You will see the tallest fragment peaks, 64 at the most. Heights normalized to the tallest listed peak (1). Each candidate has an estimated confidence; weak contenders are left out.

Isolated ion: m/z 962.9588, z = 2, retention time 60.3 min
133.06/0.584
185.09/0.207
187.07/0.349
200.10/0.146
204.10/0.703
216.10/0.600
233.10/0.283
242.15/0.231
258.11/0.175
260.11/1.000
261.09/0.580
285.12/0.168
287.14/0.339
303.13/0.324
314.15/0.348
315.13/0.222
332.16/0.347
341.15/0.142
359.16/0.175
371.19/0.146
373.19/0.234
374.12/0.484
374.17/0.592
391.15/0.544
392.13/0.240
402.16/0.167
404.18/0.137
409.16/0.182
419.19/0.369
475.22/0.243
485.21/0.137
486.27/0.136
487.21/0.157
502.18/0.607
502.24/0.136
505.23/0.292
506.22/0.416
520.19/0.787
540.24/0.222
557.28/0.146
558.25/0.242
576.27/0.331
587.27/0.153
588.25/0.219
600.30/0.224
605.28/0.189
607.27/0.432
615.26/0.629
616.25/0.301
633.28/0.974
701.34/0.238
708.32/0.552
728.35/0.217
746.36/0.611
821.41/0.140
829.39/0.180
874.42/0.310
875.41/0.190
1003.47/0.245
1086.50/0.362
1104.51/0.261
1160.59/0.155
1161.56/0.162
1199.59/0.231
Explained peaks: 133.06 y1, 187.07 y2-NH3, 200.10 int(QA), 204.10 y2, 216.10 int(SQ), 233.10 a2, 242.15 int(QI), 258.11 int(QE), 260.11 int(MQ), 261.09 b2, 285.12 int(SSQ-H2O), 287.14 int(SQA), 303.13 int(SSQ), 314.15 y3-H2O, 315.13 y3-NH3, 332.16 y3, 341.15 int(QET-H2O), 359.16 int(QET), 371.19 int(LQE), 373.19 int(MQI), 374.12 b3-H2O, 374.17 int(SSQA), 391.15 int(MMQ), 392.13 b3, 402.16 y4-NH3, 404.18 int(TSSQ), 419.19 y4, 502.18 b4-H2O, 506.22 y5, 520.19 b4, 605.28 a5, 607.27 y6, 616.25 b5-NH3, 633.28 b5, 708.32 y7, 728.35 b6-H2O, 746.36 b6, 821.41 y8, 874.42 b7, 1003.47 b8, 1086.50 b9-H2O, 1104.51 b9, 1199.59 b10-H2O
Sequences that fit: {"EMMQILQETLTTSSQAN": "99%"}
PTMs: none
Precursor error: +5.9 ppm
Share of listed intensity explained: 78%
Bond coverage: 15 of 16
From protein: Serine/threonine-protein phosphatase 2A regulatory subunit B'' subunit alpha (PPP2R3A, Q06190)
Protein positions: 620-636
Order taken from the database: E1-M2

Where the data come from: Sample organism: Homo sapiens. Frag. method: HCD.